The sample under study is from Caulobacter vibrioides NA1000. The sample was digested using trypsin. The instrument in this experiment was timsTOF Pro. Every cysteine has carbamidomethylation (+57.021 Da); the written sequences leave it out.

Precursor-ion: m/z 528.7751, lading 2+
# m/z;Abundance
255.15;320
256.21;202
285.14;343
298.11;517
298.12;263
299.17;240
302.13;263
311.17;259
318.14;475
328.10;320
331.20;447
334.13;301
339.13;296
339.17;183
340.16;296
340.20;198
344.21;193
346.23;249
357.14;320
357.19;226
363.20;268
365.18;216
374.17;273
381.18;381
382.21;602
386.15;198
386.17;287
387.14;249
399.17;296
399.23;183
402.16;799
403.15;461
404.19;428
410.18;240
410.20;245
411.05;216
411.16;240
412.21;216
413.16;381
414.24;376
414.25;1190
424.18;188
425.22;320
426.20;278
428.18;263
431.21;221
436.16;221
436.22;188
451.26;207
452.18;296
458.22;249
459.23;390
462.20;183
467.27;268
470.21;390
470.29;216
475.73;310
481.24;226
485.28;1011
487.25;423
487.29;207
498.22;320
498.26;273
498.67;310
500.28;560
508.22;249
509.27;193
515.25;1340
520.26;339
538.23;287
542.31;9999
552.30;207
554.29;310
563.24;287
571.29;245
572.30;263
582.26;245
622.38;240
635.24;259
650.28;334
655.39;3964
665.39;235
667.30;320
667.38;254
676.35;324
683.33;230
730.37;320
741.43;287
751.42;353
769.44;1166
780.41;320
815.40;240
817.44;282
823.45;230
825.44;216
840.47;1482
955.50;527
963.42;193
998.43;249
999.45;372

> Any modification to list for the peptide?
No reportable modification.

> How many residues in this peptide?
Its length is 11 residues.

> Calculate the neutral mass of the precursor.
1055.536 Da, obtained as 2 × (m/z − 1.00728).

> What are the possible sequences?
TDANLGAAAPR (99%)

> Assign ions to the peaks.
[(255.15, "y2-17"), (299.17, "int. ANL"), (311.17, "int. AAAP"), (414.25, "y4"), (485.28, "y5"), (498.22, "b5-17"), (515.25, "b5"), (520.26, "p-17^2+"), (542.31, "y6"), (655.39, "y7"), (769.44, "y8"), (840.47, "y9"), (955.50, "y10")]

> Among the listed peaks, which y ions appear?
y4, y5, y6, y7, y8, y9 and y10.

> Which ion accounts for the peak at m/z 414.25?
The identity of the m/z 414.25 peak is y4: the last 4 residues (AAPR), charge 1+.